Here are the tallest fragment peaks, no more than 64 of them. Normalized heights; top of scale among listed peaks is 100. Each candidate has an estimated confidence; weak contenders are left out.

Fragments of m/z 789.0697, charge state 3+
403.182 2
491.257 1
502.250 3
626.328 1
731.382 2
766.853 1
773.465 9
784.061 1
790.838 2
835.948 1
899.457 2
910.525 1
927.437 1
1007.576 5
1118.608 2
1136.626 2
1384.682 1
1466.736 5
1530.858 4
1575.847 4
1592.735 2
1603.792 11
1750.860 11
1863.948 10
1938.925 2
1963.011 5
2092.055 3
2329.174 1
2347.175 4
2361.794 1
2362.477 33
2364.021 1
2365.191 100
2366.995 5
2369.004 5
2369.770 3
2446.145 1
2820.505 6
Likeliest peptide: SSVEVLFHSQDEPHPLQFLR (0.99)
Modified residues: none
Calculated mass: 2364.1862 Da
Error: +0.4 ppm
Matched intensity: 68%
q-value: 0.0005
Protein: Elongator complex protein 6 (Elp6, Q8BK75)
Protein's organism: Mus musculus
Order not shown by the fragments: S1-V3, S9-Q10, P15-R20
Peak labels: 403.182: b4 | 502.250: b5 | 626.328: y10²⁺ | 773.465: y6 | 899.457: b8 | 910.525: y7 | 1007.576: y8 | 1118.608: y9-H2O | 1136.626: y9 | 1466.736: y12 | 1592.735: b14 | 1603.792: y13 | 1750.860: y14 | 1863.948: y15 | 1963.011: y16 | 2092.055: y17 | 2365.191: p

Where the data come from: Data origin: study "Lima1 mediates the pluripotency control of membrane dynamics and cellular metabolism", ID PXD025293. Sampled organism(s): Mus musculus. Experimental condition: treatment: proximity-dependent biotinylation of Lima1 interactors; extract: anti-biotin antibody enrichment of biotinylated peptides. Enzymatic digestion was performed using trypsin. Run on timsTOF Pro. Charge deconvolution was applied to those fragments whose charge was readable.